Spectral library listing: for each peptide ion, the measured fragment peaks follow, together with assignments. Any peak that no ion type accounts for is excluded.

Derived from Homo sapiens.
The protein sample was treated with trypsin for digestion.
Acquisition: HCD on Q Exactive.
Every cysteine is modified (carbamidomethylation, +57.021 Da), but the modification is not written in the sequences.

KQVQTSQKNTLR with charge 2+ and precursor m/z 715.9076
101.071=8.9 = imm(Q)
101.108=6.7 = a1+
175.119=26.8 = y1+
200.140=7.5 = internal QV-CO
228.134=13.4 = internal QV
239.150=27.3 = b2-H2O+
240.133=26.7 = b2-NH3+
257.160=16.9 = b2+
338.220=7.6 = b3-H2O+
356.228=22.4 = b3+
389.251=6.5 = y3+
467.262=6.7 = b4-NH3+
503.294=16.5 = y4+
587.829=33.3 = y10++
631.387=14.3 = y5+
642.853=16.6 = y11-H2O++
643.349=39.1 = y11-NH3++
651.859=35.9 = y11++
706.904=25.8 = parent-H2O++
707.395=59.6 = parent-NH3++
759.446=12.8 = y6+
846.477=36.2 = y7+
947.526=71.2 = y8+
1058.557=11.7 = y9-NH3+
1075.583=80.9 = y9+
1157.624=8.5 = y10-NH3+
1174.651=100.0 = y10+
1256.686=7.4 = b11+
1302.706=21.2 = y11+
Confidence: near certain, 99%